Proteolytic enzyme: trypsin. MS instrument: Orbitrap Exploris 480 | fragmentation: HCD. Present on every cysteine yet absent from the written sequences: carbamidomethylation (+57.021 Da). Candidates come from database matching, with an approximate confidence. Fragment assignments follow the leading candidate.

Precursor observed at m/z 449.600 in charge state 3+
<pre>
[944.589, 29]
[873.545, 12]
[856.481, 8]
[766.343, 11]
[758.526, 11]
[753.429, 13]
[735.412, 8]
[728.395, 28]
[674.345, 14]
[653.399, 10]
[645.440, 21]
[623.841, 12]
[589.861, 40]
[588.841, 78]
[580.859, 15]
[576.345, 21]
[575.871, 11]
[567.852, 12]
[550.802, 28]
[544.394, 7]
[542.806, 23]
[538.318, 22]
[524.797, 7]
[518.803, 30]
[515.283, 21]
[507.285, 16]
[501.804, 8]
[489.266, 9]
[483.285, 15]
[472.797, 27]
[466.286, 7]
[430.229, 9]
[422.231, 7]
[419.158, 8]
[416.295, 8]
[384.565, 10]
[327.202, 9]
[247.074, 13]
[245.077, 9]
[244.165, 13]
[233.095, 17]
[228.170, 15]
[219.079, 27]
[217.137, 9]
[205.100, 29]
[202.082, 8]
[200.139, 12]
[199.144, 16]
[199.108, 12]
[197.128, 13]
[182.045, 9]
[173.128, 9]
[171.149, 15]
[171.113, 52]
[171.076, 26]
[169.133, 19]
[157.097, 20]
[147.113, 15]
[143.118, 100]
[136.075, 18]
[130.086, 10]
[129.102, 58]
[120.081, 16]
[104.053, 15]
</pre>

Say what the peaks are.
y1 +K (147.113); y3 +LR (416.295); y4 +K (544.394); y5 +T (645.440); y6 +I (758.526); y7 +D (873.545); y8 +A (944.589); y8^2 (472.797); y9^2 +M (538.318); y10^2 +T (588.841); b2 +AV (171.113); y1-18 (129.102); y1-17 (130.086); y3-17^2 (200.139); a2 (143.118); a3 (244.165); internal-TMAD (419.158); immonium M (104.053)

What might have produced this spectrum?
AVTMADITKLRK (confidence 0.99)

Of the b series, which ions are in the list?
b2.

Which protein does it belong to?
Elongation factor Ts (tsf, Q8A0Z3, Bacteroides thetaiotaomicron), residues 2 to 13; it is shared, with other genes numbering 2.

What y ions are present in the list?
y1, y3, y4, y5, y6, y7, y8, y9 and y10.